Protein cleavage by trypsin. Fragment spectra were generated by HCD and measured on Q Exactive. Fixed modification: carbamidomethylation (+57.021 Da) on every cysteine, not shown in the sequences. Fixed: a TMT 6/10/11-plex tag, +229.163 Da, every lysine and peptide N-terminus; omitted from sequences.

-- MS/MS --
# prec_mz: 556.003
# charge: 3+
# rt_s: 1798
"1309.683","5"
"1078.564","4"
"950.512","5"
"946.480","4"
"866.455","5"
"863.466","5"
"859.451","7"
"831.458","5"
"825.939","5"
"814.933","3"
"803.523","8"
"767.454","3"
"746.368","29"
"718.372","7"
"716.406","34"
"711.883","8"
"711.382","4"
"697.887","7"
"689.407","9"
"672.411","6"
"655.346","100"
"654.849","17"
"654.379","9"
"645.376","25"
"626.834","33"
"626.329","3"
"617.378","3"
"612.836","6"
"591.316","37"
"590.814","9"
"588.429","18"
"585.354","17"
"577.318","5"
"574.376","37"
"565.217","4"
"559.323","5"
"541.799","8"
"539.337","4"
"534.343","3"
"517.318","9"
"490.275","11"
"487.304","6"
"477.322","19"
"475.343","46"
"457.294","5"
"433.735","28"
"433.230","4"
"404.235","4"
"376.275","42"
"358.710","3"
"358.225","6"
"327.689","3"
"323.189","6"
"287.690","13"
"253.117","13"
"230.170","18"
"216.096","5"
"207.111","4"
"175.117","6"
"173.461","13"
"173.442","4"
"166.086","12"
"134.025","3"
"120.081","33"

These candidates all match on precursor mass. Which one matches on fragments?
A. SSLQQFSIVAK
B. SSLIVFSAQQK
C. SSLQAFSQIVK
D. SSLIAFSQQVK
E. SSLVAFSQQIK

C (SSLQAFSQIVK).

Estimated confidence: 0.99
Ions assigned: imm(F) at 120.081 | tag ion at 230.170 | y1 at 376.275 | b2 at 404.235 | y2 at 475.343 | b3 at 517.318 | y3 at 588.429 | a4 at 617.378 | b4 at 645.376 | b5 at 716.406 | y5 at 803.523 | b7 at 950.512 | b8 at 1078.564